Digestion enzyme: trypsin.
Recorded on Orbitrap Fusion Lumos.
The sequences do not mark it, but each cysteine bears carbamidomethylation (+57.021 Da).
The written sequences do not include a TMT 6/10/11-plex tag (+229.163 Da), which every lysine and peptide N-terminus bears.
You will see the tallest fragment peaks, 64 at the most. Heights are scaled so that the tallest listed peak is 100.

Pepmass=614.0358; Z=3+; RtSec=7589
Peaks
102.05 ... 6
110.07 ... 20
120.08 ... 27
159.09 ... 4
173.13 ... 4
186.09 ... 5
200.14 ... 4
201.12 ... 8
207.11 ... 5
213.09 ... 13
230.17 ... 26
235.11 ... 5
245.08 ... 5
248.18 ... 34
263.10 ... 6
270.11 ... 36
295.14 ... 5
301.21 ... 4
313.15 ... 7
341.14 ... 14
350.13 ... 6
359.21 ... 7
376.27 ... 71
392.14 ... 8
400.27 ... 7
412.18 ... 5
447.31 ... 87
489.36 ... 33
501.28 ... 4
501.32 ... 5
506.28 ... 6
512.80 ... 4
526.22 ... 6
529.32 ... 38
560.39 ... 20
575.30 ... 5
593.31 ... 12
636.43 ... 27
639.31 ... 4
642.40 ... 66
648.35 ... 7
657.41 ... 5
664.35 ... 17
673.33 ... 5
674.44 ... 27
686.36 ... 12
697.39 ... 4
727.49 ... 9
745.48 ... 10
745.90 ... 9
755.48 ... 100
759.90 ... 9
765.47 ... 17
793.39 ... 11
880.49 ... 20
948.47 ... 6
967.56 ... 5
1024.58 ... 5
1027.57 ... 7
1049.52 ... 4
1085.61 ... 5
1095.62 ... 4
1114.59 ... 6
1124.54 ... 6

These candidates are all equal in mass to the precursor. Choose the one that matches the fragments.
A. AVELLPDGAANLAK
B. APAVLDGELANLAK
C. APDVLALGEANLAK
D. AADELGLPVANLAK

Candidate A.

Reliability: 99%
Fragment matches: 755.48 is b_5, 447.31 is y_2, 376.27 is y_1, 642.40 is b_4, 529.32 is b_3, 270.11 is int(PDG), 674.44 is y_4, 230.17 is intact tag, 560.39 is y_3, 341.14 is int(PDGA), 213.09 is int(PD), 745.48 is y_5, 727.49 is a_5, 400.27 is b_2, 102.05 is immonium E, 526.22 is int(PDGAAN), 1024.58 is b_8, 657.41 is y_4-NH3, 1085.61 is y_9, 501.32 is a_3, 967.56 is b_7, 186.09 is int(AN), 412.18 is int(PDGAA), 1095.62 is b_9, 301.21 is b_1